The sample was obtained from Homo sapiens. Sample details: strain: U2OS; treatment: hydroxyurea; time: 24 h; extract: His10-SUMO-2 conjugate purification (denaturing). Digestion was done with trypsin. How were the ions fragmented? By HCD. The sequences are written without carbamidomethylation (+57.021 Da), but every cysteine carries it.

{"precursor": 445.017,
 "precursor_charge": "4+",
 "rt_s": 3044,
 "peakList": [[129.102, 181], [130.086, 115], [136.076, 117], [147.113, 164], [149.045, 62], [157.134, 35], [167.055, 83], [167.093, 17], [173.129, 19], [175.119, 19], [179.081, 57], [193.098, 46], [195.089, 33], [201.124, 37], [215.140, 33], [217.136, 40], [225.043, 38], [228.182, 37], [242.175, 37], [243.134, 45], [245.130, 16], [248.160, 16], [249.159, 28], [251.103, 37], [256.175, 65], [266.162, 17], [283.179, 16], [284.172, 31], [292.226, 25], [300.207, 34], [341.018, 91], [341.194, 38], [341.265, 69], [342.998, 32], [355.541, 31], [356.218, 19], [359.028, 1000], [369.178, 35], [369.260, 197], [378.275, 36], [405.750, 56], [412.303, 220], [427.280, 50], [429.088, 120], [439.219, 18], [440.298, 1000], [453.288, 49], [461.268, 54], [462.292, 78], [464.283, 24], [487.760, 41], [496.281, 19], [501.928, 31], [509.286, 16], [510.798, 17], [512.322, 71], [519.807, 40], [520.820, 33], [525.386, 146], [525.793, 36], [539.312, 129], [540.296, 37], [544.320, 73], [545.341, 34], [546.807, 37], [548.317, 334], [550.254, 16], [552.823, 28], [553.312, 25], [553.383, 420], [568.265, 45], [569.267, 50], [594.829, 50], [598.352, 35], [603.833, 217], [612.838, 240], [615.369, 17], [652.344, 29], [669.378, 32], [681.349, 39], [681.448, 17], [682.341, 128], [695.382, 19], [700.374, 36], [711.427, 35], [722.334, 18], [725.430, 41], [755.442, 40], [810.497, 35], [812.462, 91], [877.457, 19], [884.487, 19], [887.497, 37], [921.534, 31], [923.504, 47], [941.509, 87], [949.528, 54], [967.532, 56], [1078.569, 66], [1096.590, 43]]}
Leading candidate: RVIALEGDIVRTIGHK
Posterior probability: 99%
Modified residues: none; Calculated mass: 1776.0370 Da; Matched intensity: 52%; Precursor neutral mass: 1776.039 Da; Residues the ladder does not order: R1-V2, R11-I13
Labelled peaks:
147.11,y_1
284.17,y_2
341.19,y_3
711.43,y_6
356.22,y_6^2+
810.50,y_7
405.75,y_7^2+
462.29,y_8^2+
519.81,y_9^2+
548.32,y_10^2+
612.84,y_11^2+
669.38,y_12^2+
256.18,b_2
369.26,b_3
440.30,b_4
553.38,b_5
544.32,b_15^3+
129.10,y_1-H2O
130.09,y_1-NH3
266.16,y_2-H2O
453.29,y_8-H2O^2+
510.80,y_9-H2O^2+
539.31,y_10-H2O^2+
603.83,y_11-H2O^2+
228.18,a_2
341.27,a_3
412.30,a_4
525.39,a_5
167.09,int GH-CO
195.09,int GH
215.14,int TI
243.13,int LE